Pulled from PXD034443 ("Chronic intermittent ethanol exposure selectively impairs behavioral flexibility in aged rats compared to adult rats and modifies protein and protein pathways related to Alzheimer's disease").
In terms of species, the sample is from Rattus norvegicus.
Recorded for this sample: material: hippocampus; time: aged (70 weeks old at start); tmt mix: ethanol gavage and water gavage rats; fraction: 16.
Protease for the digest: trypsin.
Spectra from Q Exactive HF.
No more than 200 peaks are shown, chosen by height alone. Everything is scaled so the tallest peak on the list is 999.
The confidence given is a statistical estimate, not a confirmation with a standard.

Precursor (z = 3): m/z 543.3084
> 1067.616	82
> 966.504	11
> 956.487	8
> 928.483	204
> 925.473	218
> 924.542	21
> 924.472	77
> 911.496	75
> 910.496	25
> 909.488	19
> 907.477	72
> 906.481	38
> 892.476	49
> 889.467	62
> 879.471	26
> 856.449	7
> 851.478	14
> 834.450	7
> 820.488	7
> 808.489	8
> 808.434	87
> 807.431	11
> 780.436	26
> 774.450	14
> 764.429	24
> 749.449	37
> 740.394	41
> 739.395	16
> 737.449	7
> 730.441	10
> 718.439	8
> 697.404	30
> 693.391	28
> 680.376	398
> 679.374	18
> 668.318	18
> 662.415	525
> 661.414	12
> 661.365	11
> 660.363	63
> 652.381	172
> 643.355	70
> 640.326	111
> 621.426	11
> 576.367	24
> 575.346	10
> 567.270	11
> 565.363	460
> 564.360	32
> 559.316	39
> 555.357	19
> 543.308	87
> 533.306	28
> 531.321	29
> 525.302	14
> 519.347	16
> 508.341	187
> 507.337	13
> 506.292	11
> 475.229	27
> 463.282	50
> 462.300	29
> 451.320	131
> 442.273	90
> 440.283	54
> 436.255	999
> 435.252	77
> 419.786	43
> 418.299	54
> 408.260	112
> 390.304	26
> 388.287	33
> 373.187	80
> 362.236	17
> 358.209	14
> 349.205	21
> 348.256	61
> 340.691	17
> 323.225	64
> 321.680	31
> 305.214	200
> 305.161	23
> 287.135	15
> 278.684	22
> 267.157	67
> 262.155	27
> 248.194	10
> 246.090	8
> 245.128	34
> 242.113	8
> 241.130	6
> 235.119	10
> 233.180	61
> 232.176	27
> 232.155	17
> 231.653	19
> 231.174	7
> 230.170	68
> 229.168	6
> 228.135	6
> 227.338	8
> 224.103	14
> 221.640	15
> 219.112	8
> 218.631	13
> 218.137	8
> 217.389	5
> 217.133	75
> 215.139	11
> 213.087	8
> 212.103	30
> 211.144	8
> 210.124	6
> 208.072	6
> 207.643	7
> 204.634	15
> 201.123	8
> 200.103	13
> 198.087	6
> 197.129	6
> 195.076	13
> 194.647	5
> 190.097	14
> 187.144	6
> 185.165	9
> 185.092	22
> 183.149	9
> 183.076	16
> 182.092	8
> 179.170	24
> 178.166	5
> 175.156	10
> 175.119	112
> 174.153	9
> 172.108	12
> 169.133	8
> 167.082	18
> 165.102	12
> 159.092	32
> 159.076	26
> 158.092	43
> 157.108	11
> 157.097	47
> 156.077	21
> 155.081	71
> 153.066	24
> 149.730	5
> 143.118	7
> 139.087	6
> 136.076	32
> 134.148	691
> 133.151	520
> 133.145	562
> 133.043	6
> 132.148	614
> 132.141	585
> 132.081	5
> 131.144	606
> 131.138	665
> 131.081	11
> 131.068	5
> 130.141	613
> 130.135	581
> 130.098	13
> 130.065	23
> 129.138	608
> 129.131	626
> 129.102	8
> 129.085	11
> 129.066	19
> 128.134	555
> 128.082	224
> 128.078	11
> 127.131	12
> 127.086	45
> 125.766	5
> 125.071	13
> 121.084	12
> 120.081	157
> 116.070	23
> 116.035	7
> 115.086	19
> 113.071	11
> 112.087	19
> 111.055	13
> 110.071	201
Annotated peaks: imm(F) = 120.081, imm(F) isotope = 121.084, int. PG-CO = 127.086, tag reporter = 127.131, tag reporter = 128.134, tag reporter = 129.131, tag reporter = 129.138, tag reporter = 130.135, tag reporter = 130.141, int. AS-CO = 131.081, tag reporter = 131.138, tag reporter = 131.144, tag reporter = 132.141, tag reporter = 132.148, tag reporter = 133.145, tag reporter = 133.151, tag reporter = 134.148, int. PG = 155.081, int. SP-CO = 157.097, int. AS = 159.076, int. SP-H2O = 167.082, int. QA-CO = 172.108, int. SP = 185.092, int. QA = 200.103, int. PGG = 212.103, int. PF-CO = 217.133, int. PF-CO isotope = 218.137, int. SPG-H2O = 224.103, int. SPG = 242.113, int. PF = 245.128, int. QAS = 287.135, tag ion = 305.214, int. PFQ = 373.187, a1 = 408.260, b1 = 436.255, y1 = 451.320, y2 = 508.341, b2 = 533.306, precursor 3+ = 543.308, y3 = 565.363, a3 = 652.381, y4 = 662.415, b3 = 680.376, y5 = 749.449, a4 = 780.436, b4 = 808.434, y6 = 820.488, a5 = 851.478, b5 = 879.471, b6 = 966.504
Peptide matches:
- (tmtpro)-MPFQASPGGK(tmtpro), 99%
Modifications: a TMTpro tag on the N-terminus and a TMTpro tag on K10
Elemental formula: C61[13C]14H120N14[15N]4O19S
Mass error: -0.9 ppm
Intensity explained: 74%
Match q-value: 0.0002
Protein match: Methyl-CpG-binding protein 2 (Mecp2, Q00566)
Location: 224-233
Observed mass: 1626.903 Da
Residues whose order the peaks leave open: none